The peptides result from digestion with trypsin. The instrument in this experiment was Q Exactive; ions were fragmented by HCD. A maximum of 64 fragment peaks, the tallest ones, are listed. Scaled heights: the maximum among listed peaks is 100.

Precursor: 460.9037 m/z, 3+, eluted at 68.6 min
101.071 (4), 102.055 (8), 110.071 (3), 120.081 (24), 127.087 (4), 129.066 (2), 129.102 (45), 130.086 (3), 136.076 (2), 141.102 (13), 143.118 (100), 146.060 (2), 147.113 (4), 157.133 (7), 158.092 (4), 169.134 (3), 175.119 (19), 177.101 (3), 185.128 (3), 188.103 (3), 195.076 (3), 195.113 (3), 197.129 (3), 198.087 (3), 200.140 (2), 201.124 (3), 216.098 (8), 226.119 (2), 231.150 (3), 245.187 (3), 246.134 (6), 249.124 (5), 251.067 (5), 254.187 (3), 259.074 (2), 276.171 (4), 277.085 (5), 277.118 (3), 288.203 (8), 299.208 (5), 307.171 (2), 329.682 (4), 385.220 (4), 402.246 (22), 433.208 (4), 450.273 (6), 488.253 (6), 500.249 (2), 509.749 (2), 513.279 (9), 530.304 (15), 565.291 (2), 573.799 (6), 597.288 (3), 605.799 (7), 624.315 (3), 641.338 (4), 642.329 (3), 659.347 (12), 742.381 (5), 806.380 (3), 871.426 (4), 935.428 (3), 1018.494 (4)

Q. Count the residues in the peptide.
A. 10 residues long.

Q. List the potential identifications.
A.
  (+57.02)-IKFEM(+15.99)EQNLR (prob. 90%)

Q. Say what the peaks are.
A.
101.07	Imm-Q
102.06	Imm-E
120.08	Imm-F
141.10	b2-H2O²⁺
143.12	a1
158.09	y1-NH3
175.12	y1
249.12	int. FE-CO
259.07	int. EM(+15.99)-H2O
276.17	int. KF
277.09	int. EM(+15.99)
277.12	int. FE
288.20	y2
299.21	b2
385.22	y3-NH3
402.25	y3
513.28	y4-NH3
530.30	y4
573.80	y9-CH4SO²⁺
597.29	y9-NH3²⁺
605.80	y9²⁺
641.34	y5-H2O
659.35	y5
742.38	y6-CH4SO
806.38	y6
871.43	y7-CH4SO
935.43	y7
1018.49	y8-CH4SO

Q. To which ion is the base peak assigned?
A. m/z 143.118 is assigned as a1, that is, the first residue (I), charge 1+, minus CO.

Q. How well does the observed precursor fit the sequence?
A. Error in ppm: +1.8 (calculated m/z 460.9029).

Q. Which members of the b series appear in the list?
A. b2.